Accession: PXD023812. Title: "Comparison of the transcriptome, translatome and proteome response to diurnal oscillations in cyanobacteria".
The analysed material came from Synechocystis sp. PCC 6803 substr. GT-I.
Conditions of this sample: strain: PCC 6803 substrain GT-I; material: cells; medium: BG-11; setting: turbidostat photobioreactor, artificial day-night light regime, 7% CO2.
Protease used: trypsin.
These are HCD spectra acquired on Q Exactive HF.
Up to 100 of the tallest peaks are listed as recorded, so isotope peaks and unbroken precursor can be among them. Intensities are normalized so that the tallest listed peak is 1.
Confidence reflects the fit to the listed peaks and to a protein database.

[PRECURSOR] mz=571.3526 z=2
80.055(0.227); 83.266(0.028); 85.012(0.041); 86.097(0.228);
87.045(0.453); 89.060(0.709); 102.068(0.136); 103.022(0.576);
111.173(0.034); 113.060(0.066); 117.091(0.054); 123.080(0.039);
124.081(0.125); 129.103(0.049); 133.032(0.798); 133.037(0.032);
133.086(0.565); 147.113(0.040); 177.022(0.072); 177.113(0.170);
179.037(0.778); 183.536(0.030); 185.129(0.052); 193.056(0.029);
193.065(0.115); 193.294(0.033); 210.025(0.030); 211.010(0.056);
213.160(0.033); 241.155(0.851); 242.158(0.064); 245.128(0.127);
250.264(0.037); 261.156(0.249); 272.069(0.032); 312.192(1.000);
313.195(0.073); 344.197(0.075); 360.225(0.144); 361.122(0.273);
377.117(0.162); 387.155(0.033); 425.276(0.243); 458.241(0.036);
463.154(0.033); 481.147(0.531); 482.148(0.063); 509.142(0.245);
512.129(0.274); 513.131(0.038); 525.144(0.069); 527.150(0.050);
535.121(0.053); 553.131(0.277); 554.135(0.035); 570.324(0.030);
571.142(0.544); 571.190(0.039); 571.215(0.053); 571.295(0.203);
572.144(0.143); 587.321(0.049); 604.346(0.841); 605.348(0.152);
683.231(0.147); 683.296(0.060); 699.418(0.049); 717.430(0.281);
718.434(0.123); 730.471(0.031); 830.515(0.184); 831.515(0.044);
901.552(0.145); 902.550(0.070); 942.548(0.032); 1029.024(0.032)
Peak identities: y1+ at 147.113 | y2+ at 261.156 | y3+ at 360.225 | y5+ at 604.346 | y6+ at 717.430 | y7+ at 830.515 | y8+ at 901.552 | b2+ at 241.155 | b3+ at 312.192 | b4+ at 425.276 | y1-H2O+ at 129.103 | y5-NH3+ at 587.321 | a2+ at 213.160 | int PFV at 344.197 | int PFVN at 458.241 | immonium L/I at 86.097 | b2+ 13C at 242.158 | b3+ 13C at 313.195 | y5+ 13C at 605.348 | y6+ 13C at 718.434 | y7+ 13C at 831.515 | y8+ 13C at 902.550
Peptide candidates:
1. [+27.9949]-LVALLPFVNK | 0.85
Mods: formylation on the N-terminus
Mass error: -0.0 ppm
Share of listed intensity explained: 36%
Bond coverage: 7 of 9
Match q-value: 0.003
Protein: Small ribosomal subunit protein bS18 (rpsR, P48946)
Position in protein: 60-69
Measured neutral mass: 1140.691 Da
Residues the ladder does not order: L1-V2, P6-F7